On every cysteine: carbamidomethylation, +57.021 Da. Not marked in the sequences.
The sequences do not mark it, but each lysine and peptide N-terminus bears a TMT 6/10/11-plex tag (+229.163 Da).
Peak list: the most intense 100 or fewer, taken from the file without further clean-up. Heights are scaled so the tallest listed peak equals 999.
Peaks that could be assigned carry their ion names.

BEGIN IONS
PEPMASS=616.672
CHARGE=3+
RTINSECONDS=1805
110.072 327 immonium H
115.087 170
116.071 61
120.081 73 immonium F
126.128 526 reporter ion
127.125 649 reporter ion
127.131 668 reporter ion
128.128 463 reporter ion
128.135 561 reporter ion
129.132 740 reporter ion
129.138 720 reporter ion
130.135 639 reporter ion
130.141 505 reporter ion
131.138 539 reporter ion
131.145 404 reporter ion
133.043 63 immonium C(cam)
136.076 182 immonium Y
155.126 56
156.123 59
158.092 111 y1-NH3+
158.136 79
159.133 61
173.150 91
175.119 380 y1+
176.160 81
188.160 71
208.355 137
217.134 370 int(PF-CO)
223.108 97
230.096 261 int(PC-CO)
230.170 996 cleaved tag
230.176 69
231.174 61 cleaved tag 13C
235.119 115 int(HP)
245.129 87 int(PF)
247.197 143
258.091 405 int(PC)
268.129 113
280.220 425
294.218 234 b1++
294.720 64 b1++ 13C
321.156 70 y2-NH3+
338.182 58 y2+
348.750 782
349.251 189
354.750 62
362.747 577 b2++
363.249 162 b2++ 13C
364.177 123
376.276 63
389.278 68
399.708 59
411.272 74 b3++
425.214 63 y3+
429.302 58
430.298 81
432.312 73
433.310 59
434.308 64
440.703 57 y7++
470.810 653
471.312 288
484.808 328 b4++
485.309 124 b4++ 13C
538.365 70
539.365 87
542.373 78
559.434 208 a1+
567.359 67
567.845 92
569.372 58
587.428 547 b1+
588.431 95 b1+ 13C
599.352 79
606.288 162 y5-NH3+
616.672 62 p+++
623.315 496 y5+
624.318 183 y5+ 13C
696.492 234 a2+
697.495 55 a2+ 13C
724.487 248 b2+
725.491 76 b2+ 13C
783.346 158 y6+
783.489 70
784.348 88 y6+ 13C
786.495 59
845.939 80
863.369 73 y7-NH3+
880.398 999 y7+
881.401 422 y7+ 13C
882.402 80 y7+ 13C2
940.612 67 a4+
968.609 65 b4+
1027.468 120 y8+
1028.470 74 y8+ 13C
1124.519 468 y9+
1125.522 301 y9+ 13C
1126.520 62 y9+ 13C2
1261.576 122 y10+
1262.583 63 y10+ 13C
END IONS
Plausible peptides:
1. KHPFPCPTSYR	very high
Modified residues: only the fixed ones
Molecular formula: C79[13C]8H132N20[15N]2O20S
Share of listed intensity explained: 77%
Cleavages seen: 9 of 10
Protein: NADPH--cytochrome P450 reductase (POR, P16435)
Residues: 358-368
Taxon: Homo sapiens
Measured neutral mass: 1846.994 Da
Order taken from the database: P7-T8

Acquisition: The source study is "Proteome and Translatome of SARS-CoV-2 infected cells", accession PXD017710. The biological source of the sample is Homo sapiens. Sample conditions: run type: fraction series; material: cells; fraction: 7. Enzymatic digestion was performed using trypsin. Run on Q Exactive HF, fragmented with HCD.